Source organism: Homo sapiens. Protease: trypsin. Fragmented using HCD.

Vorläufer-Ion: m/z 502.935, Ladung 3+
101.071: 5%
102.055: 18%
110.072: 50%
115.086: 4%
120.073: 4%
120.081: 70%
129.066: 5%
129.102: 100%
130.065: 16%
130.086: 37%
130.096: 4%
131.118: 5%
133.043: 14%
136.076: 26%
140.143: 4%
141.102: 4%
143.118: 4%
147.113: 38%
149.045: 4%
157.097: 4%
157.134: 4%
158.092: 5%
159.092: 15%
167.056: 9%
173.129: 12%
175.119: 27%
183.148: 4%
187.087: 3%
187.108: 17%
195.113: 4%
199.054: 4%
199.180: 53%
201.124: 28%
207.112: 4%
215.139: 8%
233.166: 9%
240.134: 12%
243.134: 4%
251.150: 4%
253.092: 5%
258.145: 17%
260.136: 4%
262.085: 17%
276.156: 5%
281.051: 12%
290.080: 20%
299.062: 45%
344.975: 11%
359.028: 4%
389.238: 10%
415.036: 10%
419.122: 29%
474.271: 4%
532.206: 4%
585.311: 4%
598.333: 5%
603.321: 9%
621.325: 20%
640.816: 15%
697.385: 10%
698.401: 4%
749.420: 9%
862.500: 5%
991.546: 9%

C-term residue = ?
It is lysine (K).

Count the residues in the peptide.
The peptide has 12 residues.

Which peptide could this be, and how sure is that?
LIC[+57.0215]EELKTMLEK
Estimated probability: 99%
Other contenders: nothing close

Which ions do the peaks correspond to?
y1 at 147.113 | y2 at 276.156 | y3 at 389.238 | y5 at 621.325 | y6 at 749.420 | y7 at 862.500 | y8 at 991.546 | y10²⁺ at 640.816 | y1-H2O at 129.102 | y1-NH3 at 130.086 | y2-H2O at 258.145 | y5-H2O at 603.321 | a2 at 199.180 | int. C[+57.0215]EE at 419.122 | int. LKTM at 474.271 | int. IC[+57.0215]EE at 532.206 | Imm-E at 102.055 | Imm-C(cam) at 133.043

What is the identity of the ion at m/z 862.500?
The ion y7 accounts for m/z 862.500: the last 7 residues (LKTMLEK), charge 1+.

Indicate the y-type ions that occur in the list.
y1, y2, y3, y5, y6, y7, y8 and y10.

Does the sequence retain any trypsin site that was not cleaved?
1 missed: after K7.

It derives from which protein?
Protein transport protein Sec24D (SEC24D, O94855), residues 460 to 471.